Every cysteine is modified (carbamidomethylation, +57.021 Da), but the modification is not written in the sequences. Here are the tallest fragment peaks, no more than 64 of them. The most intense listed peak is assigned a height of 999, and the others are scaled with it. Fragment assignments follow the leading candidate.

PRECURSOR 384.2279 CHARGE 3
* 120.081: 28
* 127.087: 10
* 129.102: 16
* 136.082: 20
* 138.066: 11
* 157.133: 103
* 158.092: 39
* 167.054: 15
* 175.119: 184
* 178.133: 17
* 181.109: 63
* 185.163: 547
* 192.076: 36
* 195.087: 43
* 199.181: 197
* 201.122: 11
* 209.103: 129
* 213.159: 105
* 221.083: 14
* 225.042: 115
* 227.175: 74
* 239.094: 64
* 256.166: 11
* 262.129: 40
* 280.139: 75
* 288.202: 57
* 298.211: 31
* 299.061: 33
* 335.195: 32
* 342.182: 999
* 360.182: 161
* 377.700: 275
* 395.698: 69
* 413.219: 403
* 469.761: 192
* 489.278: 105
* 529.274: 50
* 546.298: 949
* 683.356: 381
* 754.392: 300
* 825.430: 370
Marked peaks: y1-NH3 at 158.092, y1 at 175.119, internal AH-CO at 181.109, a2 at 185.163, internal HG at 195.087, internal LI-CO at 199.181, internal SL at 201.122, internal AH at 209.103, b2 at 213.159, internal LI at 227.175, internal IAA at 256.166, internal AAH at 280.139, y2 at 288.202, internal LIA at 298.211, y6++ at 342.182, y7++ at 377.700, y8++ at 413.219, y9++ at 469.761, y4 at 489.278, y5-NH3 at 529.274, y5 at 546.298, y6 at 683.356, y7 at 754.392, y8 at 825.430
Top hit: VLIAAHGNSLR
Confidence in the match: secure, 99%
Chemical formula: C50H87N17O14; Monoisotopic mass: 1149.6618 Da; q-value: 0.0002; Observed mass: 1149.662 Da; Order taken from the database: V1-L2, N8-S9

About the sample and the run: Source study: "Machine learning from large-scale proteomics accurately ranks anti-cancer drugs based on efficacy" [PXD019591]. The sample was obtained from Homo sapiens. Peptides were generated by digestion with trypsin. Instrument = Q Exactive Plus.